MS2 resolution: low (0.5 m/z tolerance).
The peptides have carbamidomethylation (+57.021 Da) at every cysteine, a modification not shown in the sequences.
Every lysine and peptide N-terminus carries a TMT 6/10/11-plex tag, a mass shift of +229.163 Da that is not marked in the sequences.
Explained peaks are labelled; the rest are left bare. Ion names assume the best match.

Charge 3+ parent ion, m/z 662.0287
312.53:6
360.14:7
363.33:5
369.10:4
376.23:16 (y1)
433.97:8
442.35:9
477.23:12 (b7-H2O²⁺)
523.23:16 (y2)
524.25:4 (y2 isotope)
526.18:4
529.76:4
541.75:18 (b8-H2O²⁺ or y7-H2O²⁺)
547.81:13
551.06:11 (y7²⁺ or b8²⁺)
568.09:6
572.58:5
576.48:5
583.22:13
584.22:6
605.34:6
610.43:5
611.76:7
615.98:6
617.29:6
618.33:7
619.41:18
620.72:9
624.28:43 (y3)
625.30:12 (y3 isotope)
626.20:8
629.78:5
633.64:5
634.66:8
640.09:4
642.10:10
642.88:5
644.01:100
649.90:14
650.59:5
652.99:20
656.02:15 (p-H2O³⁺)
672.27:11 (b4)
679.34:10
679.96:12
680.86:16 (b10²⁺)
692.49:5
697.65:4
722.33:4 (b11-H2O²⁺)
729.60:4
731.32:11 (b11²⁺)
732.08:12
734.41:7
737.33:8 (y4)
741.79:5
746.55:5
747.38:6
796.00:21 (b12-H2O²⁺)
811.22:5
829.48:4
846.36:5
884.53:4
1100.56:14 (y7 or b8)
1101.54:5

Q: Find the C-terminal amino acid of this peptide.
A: Residue: lysine (K).

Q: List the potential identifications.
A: LLSEPDSEFLTM(+15.99)K
Match probability: 0.99